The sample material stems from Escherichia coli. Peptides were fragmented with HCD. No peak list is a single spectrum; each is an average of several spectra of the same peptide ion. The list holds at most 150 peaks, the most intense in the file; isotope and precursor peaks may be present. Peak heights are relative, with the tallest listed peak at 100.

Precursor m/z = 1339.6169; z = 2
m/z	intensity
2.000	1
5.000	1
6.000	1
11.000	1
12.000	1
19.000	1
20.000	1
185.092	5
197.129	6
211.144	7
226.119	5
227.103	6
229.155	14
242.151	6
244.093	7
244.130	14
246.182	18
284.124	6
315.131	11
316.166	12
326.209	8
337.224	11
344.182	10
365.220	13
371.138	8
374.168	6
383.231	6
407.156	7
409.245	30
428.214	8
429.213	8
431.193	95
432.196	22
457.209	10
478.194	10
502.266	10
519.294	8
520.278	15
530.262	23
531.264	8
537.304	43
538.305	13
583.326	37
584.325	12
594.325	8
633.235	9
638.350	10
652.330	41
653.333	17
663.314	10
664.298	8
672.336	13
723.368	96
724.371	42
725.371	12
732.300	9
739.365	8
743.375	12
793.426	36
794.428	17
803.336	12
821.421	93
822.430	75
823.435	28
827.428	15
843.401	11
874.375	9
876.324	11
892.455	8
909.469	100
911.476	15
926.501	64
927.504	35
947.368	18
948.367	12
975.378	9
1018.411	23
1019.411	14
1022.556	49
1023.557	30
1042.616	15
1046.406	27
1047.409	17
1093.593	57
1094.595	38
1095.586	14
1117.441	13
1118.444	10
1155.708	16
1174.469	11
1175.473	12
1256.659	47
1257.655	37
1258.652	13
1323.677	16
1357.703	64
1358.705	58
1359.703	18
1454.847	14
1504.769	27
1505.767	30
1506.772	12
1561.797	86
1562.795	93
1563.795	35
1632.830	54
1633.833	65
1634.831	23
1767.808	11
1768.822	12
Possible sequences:
* C(+39.99)PAFDVAAAC(+57.02)AGFTYALSVADQYVK, probability 98%
Calculated mass: 2677.2193 Da
Taxon: Escherichia coli
Assignments:
- y2, 246.18
- y3, 409.25
- y4, 537.30
- y5, 652.33
- y6, 723.37
- y8, 909.47
- y9, 1022.56
- y10, 1093.59
- y11, 1256.66
- y12, 1357.70
- y13, 1504.77
- y14, 1561.80
- y15, 1632.83
- b10, 1046.41
- b11, 1117.44
- b12, 1174.47
- y2-NH3, 229.16
- y4-H2O, 519.29
- y4-NH3, 520.28
- a10, 1018.41
- internal VAA, 242.15
- internal DQ, 244.09
- internal ADQ, 315.13
- internal PAF, 316.17
- internal DQY, 407.16
- internal PAFD, 431.19
- internal ADQY, 478.19
- internal PAFDV, 530.26
- internal PAFD iso1, 432.20
- internal PAFDV iso1, 531.26
- y4 iso1, 538.31
- y5 iso1, 653.33
- y6 iso1, 724.37
- y6 iso2, 725.37
- a10 iso1, 1019.41
- y9 iso1, 1023.56
- b10 iso1, 1047.41
- y10 iso1, 1094.60
- y10 iso2, 1095.59
- b11 iso1, 1118.44
- b12 iso1, 1175.47
- y11 iso1, 1257.66
- y11 iso2, 1258.65
- y12 iso1, 1358.71
- y12 iso2, 1359.70
- y13 iso1, 1505.77
- y13 iso2, 1506.77
- y14 iso1, 1562.80
- y14 iso2, 1563.80
- y15 iso1, 1633.83
- y15 iso2, 1634.83